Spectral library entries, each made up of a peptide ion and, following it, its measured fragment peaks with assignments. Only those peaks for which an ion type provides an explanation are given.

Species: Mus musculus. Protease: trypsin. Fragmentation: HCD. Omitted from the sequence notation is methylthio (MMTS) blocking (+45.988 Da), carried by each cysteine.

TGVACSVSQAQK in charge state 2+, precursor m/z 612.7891
143.118|3% (VA-CO internal)
147.113|5% (y1+)
157.097|2% (GV internal)
159.077|22% (b2+)
171.113|5% (VA internal)
216.098|2% (SQ internal)
228.134|3% (GVA internal)
230.150|3% (a3+)
240.134|3% (b3-H2O+)
257.161|2% (y2-H2O+)
258.145|50% (b3+)
275.171|5% (y2+)
301.187|3% (a4+)
311.171|3% (b4-H2O+)
329.182|11% (b4+)
346.209|12% (y3+)
407.142|2% (VACS internal)
450.183|3% (a5+)
457.239|2% (y4-NH3+)
474.267|6% (y4+)
478.179|2% (b5+)
561.299|29% (y5+)
603.784|4% (precursor-H2O++)
660.367|15% (y6+)
747.399|38% (y7+)
878.385|2% (y8-H2O+)
879.372|3% (b9+)
896.396|75% (y8+)
949.424|2% (y9-H2O+)
950.410|5% (b10+)
967.433|100% (y9+)
1066.502|6% (y10+)
1123.523|4% (y11+)
Reliability: confident, 99%

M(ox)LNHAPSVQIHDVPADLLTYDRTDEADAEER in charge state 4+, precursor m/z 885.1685
175.119|10% (y1+)
253.093|9% (HD internal)
261.127|8% (b2+)
304.162|16% (y2+)
504.242|24% (y4+)
512.228|8% (b4+)
583.265|17% (b5+)
596.265|11% (y10++)
622.814|8% (b11++)
729.862|18% (b13++)
811.039|12% (y21+++)
819.346|11% (y7+)
869.169|8% (precursor-CH4SO++++)
869.420|28% (precursor-CH4SO++++ iso1)
869.671|26% (precursor-CH4SO++++ iso2)
880.916|8% (precursor-NH3++++)
881.168|8% (precursor-NH3++++ iso1)
881.415|10% (precursor-NH3++++ iso2)
898.919|24% (y15++)
985.804|19% (y26+++)
994.478|18% (b9+)
1009.484|9% (y27+++)
1009.816|28% (y27+++ iso1)
1040.477|100% (y18++)
1090.011|32% (y19++)
1107.561|18% (b10+)
1147.525|41% (y20++)
1216.052|26% (y21++)
1216.554|43% (y21++ iso1)
Reliability: confident, 99%

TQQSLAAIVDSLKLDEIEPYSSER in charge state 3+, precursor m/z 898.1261
175.119|42% (y1+)
227.102|15% (EP internal)
230.113|100% (b2+)
358.171|15% (b3+)
733.360|16% (y12++)
738.339|99% (y6+)
867.389|47% (y7+)
940.467|15% (y16++)
940.969|33% (y16++ iso1)
980.465|28% (y8+)
1032.530|31% (y18++)
1068.047|56% (y19++)
1109.509|35% (y9+)
1168.107|61% (y21++)
1223.618|29% (y22-NH3++)
1224.126|69% (y22-NH3++ iso1)
1224.527|81% (y10+)
1232.127|37% (y22++)
1337.621|92% (y11+)
1465.712|51% (y12+)
1665.823|33% (y14+)
1780.852|36% (y15+)
1879.922|31% (y16+)
Reliability: confident, 99%

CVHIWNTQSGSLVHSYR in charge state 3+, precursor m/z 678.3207
159.092|10% (Imm-W)
175.119|16% (y1+)
221.078|16% (a2+)
223.156|12% (HI-CO internal)
251.150|13% (HI internal)
281.640|23% (y4++)
331.175|13% (y5++)
386.131|100% (b3+)
425.215|33% (y3+)
450.697|15% (b7++)
499.216|32% (b4+)
503.260|14% (y9++)
562.273|76% (y4+)
595.633|23% (y15+++)
595.966|32% (y15+++ iso1)
617.812|13% (y11++)
661.343|47% (y5+)
672.649|10% (precursor-NH3+++)
674.833|14% (y12++)
685.294|13% (b5+)
759.362|20% (y13-NH3++)
767.873|35% (y13++)
774.425|20% (y6+)
799.337|18% (b6+)
824.415|20% (y14++)
861.460|18% (y7+)
892.942|10% (y15++)
900.386|11% (b7+)
918.482|47% (y8+)
1005.511|91% (y9+)
1133.571|18% (y10+)
1234.618|14% (y11+)
1259.531|10% (b11+)
Reliability: confident, 99%